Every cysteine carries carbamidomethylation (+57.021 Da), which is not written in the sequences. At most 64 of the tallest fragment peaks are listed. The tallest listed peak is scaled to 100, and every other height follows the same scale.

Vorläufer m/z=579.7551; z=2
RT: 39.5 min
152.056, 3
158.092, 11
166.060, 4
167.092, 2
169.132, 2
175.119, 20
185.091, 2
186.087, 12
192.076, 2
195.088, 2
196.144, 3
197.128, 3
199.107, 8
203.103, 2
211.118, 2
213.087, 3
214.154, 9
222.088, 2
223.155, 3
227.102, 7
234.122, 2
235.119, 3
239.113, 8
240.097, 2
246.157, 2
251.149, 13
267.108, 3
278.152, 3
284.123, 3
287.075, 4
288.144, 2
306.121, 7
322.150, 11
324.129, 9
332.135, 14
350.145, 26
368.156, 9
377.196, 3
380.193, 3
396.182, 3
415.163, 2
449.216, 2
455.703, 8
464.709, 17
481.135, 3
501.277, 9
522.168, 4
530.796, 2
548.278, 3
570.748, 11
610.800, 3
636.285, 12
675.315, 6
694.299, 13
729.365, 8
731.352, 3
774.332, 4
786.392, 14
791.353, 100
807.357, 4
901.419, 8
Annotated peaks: 175.119 is y1; 246.157 is y2; 377.196 is y3; 694.299 is y6; 791.353 is y7; 396.182 is y7++; 464.709 is y8++; 368.156 is b3; 158.092 is y1-NH3; 774.332 is y7-NH3; 455.703 is y8-H2O++; 213.087 is b2-H2O; 350.145 is b3-H2O; 203.103 is a2; 570.748 is p-H2O++; 211.118 is TH-CO internal; 235.119 is HP internal; 239.113 is TH internal; 284.123 is PDA internal; 415.163 is PDAM internal
Match: ETHPDAMMAR - firm, 99%
Molecular formula: C46H75N15O16S2
Calculated mass: 1157.4958 Da
Share of listed intensity explained: 53%
Bonds covered: 6 of 9
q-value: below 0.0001
From protein: DnaJ-like protein DjlA, putative (SPO1108, Q5LUE6)
Location: 188-197
Taxon: Ruegeria pomeroyi
Precursor neutral mass: 1157.496 Da

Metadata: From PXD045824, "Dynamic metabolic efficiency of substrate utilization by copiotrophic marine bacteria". The study's record names Alteromonas macleodii and Ruegeria pomeroyi DSS-3. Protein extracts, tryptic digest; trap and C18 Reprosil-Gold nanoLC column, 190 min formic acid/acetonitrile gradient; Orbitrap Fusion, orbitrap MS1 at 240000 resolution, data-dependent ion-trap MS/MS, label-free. Sample details: strain: DSS-3; material: cells; medium: acetate. Digested with trypsin. Data were collected on Orbitrap Fusion.